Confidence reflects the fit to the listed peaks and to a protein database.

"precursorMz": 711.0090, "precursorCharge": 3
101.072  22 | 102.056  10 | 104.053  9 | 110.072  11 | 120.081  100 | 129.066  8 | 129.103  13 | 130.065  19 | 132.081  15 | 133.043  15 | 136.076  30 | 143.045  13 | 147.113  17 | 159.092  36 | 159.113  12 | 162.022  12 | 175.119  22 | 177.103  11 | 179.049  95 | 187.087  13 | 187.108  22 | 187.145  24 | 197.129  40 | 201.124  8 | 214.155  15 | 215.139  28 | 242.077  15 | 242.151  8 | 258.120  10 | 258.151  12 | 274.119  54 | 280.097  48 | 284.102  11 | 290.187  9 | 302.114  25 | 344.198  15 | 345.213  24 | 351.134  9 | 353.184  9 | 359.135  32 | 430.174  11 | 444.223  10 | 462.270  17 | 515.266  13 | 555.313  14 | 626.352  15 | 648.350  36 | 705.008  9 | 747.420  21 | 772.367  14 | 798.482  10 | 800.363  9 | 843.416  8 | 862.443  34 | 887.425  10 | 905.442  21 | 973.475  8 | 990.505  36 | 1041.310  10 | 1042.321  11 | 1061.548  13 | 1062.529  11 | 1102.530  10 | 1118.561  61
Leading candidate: QIQFADDMQEFTK[Carbamidomethyl]FPTK (outside chance)
Ion assignments: 101.072 [a1] | 102.056 [immonium E] | 104.053 [immonium M] | 120.081 [immonium F] | 129.103 [y1-H2O] | 147.113 [y1] | 214.155 [a2] | 242.151 [b2] | 345.213 [y3] | 353.184 [b3-NH3] | 705.008 [p-H2O^3] | 772.367 [y12^2] | 800.363 [b7-H2O]

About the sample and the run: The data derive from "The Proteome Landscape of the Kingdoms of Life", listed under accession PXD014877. Experimental condition: organism: Gallus gallus; fraction: high-pH fraction 7. Cleavage enzyme: trypsin. MS2 spectra: HCD, acquired on Q Exactive.